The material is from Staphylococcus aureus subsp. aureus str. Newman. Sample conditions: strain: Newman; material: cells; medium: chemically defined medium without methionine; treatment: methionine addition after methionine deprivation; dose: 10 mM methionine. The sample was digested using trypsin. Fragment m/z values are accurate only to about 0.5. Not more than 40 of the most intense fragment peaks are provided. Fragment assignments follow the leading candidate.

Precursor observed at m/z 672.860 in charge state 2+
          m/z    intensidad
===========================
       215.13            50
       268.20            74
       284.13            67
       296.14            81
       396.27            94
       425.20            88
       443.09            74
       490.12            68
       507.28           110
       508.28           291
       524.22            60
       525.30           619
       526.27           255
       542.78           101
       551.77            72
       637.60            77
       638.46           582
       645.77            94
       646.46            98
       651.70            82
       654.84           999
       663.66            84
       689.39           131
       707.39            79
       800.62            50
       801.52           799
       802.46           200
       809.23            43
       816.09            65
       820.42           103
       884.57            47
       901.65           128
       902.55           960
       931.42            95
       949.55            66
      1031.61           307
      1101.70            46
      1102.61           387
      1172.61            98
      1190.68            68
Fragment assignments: 215.13 is a(2) | 268.20 is y(2) | 296.14 is b(3)-18 | 396.27 is y(3) | 425.20 is b(4)-18 | 507.28 is y(4)-18 or y(8)-18(2+) | 508.28 is y(4)-17 | 525.30 is y(4) | 551.77 is y(9)(2+) | 638.46 is y(5) | 663.66 is precursor-18(2+) | 689.39 is b(6)-18 | 707.39 is b(6) | 801.52 is y(6) | 820.42 is b(7) | 884.57 is y(7)-18 | 902.55 is y(7) | 931.42 is b(8)-18 | 949.55 is b(8) | 1031.61 is y(8) | 1102.61 is y(9) | 1172.61 is b(10)-18 | 1190.68 is b(10)
Assignment: ELAETYIEQLK(+8)
Conf.: 0.99
Modifications: a heavy SILAC label on K11
Chemical formula: C54[13C]6H97N11[15N]2O21
Calculated monoisotopic mass: 1343.7064 Da
Bonds covered: 9 of 10
Observed mass: 1343.705 Da
Stretches of unproven order: E1-L2